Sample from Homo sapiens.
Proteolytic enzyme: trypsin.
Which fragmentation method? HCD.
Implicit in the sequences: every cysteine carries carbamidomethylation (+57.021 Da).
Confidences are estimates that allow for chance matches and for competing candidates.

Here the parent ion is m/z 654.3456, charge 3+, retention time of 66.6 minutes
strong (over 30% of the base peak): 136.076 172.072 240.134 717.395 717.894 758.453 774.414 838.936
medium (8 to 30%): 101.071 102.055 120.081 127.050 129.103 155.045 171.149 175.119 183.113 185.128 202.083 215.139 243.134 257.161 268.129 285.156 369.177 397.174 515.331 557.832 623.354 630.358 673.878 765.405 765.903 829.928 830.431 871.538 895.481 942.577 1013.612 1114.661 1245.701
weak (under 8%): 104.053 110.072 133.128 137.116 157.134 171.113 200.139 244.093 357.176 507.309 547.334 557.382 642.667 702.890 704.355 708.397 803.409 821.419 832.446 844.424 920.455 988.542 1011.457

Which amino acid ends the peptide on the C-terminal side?
Arginine (R).

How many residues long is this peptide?
A total of 18 residues.

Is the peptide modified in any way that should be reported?
Negative.

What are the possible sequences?
1) GNLENSTMTAAIKDLQVR (0.99)

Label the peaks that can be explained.
mz,ion
101.071,Imm-Q
102.055,Imm-E
104.053,Imm-M
155.045,b2-17
157.134,AI-28 internal
172.072,b2
175.119,y1
185.128,AI internal
202.083,NS internal
215.139,LE-28 internal
243.134,LE internal
244.093,EN internal
257.161,a3
268.129,b3-17
285.156,b3
357.176,NLE internal
397.174,b4-17
507.309,y9(2+)
515.331,y4
557.832,y10(2+)
623.354,y11(2+)
630.358,y5
673.878,y12(2+)
717.395,y13(2+)
717.894,y13(2+) M+1
758.453,y6
765.405,y14-18(2+)
765.903,y14-17(2+)
774.414,y14(2+)
829.928,y15-18(2+)
830.431,y15-17(2+)
838.936,y15(2+)
844.424,b16(2+)
871.538,y7
895.481,y16(2+)
942.577,y8
1013.612,y9
1114.661,y10
1245.701,y11

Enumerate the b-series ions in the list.
b2, b3 and b16.

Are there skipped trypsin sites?
1, after K13.

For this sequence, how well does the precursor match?
Error in ppm: +5.2 (calculated m/z 654.3422).